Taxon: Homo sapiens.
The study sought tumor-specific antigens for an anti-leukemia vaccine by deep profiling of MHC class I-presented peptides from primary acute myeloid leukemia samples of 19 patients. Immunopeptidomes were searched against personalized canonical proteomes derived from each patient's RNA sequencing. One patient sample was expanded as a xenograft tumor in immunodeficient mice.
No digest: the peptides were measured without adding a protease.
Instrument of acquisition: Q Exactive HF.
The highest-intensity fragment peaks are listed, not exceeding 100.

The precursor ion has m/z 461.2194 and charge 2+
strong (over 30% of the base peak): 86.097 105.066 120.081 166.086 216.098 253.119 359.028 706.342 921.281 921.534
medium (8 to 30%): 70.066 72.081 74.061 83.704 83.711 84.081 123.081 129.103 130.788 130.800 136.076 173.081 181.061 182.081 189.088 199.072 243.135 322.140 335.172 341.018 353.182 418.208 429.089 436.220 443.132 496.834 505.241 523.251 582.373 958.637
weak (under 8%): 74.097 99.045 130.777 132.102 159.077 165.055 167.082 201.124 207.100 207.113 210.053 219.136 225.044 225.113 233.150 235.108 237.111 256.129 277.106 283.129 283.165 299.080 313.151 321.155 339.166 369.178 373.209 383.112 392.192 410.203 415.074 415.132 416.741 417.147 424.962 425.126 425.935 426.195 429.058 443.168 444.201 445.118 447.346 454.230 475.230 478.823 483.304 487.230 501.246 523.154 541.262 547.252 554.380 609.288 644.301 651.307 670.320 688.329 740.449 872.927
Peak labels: {"70.066": "immonium P", "74.061": "immonium T", "120.081": "immonium F", "166.086": "y1", "199.072": "b2-NH3", "216.098": "b2", "235.108": "y2-H2O", "253.119": "y2", "256.129": "int. PGT", "313.151": "b3", "353.182": "int. PPGT", "392.192": "b4-H2O", "410.203": "b4", "454.230": "int. PPGTT", "541.262": "int. PPGTTS", "609.288": "y6", "651.307": "b7-H2O", "688.329": "y7-H2O", "706.342": "y7"}
What it could be:
* SQPPGTTSF | very strong, 98%
Molecular formula: C40H60N10O15 | Calculated monoisotopic mass: 920.4240 Da | Matched intensity: 33% | Source protein: Lysine-specific demethylase 5B (KDM5B, Q9UGL1) | Taxon: Homo sapiens | Measured neutral mass: 920.424 Da